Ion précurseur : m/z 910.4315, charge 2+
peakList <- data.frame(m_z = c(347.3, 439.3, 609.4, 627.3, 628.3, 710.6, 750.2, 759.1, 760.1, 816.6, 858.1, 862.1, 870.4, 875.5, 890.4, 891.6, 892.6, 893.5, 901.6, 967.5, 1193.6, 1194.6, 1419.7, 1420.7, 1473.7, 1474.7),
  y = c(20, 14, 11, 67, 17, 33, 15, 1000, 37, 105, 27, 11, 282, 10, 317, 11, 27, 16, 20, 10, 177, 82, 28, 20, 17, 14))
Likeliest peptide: STDPPEPENEYTISIK (90%)
Bond coverage: 6 of 15 | Measured neutral mass: 1818.848 Da | Order not fixed by the main ion series: S1-T2, P5-E6, P7-N9, E10-I13, S14-K16
Fragment assignments: 347.3: y(3), 627.3: b(6), 628.3: b(6) isotope, 710.6: y(12)^2, 759.1: y(13)^2, 816.6: y(14)^2, 858.1: y(15)-H2O^2, 967.5: b(9), 1193.6: y(10), 1194.6: y(10) isotope, 1419.7: y(12), 1420.7: y(12) isotope, 1473.7: b(13), 1474.7: b(13) isotope

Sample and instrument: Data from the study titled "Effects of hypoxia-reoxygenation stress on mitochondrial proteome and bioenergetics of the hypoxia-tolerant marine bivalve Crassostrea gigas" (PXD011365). Species of origin: Magallana gigas. Experimental condition: material: gill mitochondria; extract: phosphoprotein-enriched mitochondrial proteins. The proteins underwent trypsin digestion. Low-resolution MS/MS; allow 0.5 m/z on fragment masses.